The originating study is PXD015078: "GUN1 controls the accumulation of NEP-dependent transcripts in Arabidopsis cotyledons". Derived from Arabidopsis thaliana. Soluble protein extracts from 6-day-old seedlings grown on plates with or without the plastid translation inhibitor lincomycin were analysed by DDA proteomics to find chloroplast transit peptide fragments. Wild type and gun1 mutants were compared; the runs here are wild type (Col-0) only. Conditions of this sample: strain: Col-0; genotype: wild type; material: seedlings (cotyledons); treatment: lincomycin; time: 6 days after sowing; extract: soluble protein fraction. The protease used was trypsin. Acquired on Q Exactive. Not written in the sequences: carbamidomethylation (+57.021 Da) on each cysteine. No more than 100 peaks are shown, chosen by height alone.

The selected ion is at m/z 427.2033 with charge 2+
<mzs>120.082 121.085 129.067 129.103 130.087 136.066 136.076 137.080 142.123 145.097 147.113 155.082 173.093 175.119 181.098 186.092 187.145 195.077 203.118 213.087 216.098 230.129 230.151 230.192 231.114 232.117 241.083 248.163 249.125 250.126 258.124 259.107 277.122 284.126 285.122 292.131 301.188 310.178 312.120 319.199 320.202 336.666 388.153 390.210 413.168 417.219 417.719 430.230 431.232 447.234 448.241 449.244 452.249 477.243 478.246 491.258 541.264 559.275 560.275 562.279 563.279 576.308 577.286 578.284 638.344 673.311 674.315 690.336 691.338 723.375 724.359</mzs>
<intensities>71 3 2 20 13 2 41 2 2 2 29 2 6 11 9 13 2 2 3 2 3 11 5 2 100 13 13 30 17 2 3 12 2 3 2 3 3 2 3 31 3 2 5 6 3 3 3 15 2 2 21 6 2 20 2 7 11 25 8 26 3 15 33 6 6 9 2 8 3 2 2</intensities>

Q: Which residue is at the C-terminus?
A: It is lysine (K).

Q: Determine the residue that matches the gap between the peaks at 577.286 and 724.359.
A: Here the gap is 147.073, a match for phenylalanine (F) with its residue mass of 147.068.

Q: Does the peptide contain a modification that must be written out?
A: None to report.

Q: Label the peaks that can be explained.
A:
y1 +K 147.113
y2 +T 248.163
y3 +A 319.199
y4 +E 448.241
y5 +E 577.286
y6 +F 724.359
b2 +EF 277.122
y1-H2O 129.103
y1-NH3 130.087
y2-H2O 230.151
y3-H2O 301.188
y4-H2O 430.230
y5-H2O 559.275
b2-H2O 259.107
b3-H2O 388.153
a2 249.125
AT-CO internal 145.097
AT-H2O internal 155.082
AT internal 173.093
imm(F) 120.082
imm(F)+i 121.085
a2+i 250.126
y3+i 320.202
y4-H2O+i 431.232
y4+i 449.244
y5-H2O+i 560.275
y5+i 578.284

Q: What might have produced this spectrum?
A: EFEEATK
How sure: 99%
Other contenders: none

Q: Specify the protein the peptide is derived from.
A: TSA1-like protein (NAI2, Q9LSB4), residues 234 to 240 (not unique: other genes encoding it, 2).

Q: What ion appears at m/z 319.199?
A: The ion y3 gives the peak at m/z 319.199; it corresponds to the last 3 residues (ATK), charge 1+.

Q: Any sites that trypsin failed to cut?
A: No, none.

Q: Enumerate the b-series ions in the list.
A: b2.